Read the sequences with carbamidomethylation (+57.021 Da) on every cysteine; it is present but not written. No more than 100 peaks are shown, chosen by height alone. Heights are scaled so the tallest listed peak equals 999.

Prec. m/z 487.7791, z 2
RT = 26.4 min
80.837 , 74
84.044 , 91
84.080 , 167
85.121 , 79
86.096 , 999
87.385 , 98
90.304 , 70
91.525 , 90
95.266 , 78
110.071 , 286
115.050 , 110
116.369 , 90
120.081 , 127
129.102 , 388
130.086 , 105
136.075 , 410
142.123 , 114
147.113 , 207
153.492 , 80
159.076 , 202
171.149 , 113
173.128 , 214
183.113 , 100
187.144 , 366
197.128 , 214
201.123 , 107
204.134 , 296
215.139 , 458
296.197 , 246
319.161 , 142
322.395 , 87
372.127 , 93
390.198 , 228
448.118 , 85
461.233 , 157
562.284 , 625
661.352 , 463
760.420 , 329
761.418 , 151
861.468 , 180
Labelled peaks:
* 147.113 = y1
* 204.134 = y2
* 319.161 = y3
* 390.198 = y4
* 461.233 = y5
* 562.284 = y6
* 661.352 = y7
* 760.420 = y8
* 861.468 = y9
* 215.139 = b2
* 129.102 = y1-H2O
* 130.086 = y1-NH3
* 197.128 = b2-H2O
* 296.197 = b3-H2O
* 187.144 = a2
* 173.128 = internal TV-CO
* 183.113 = internal TV-H2O
* 201.123 = internal TV
* 84.080 = imm K-NH3
* 86.096 = imm L/I
* 761.418 = y8 isotope
First choice: LTVVTAADGK (almost certain, 99%)
Mods: none
Formula: C42H75N11O15
Calculated monoisotopic mass: 973.5444 Da
Precursor mass error: -0.8 ppm
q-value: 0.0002
Residues whose order the peaks leave open: none

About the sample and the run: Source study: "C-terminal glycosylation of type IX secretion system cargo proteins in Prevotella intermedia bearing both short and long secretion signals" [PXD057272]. organism=Prevotella intermedia ATCC 25611 = DSM 20706. Experimental condition: strain: ATCC 25611; medium: brain-heart infusion and tryptic soy broth with hemin, vitamin K and cysteine; time: 24 h growth. Enzyme used for proteolysis: trypsin. MS/MS acquired on Orbitrap Fusion Lumos.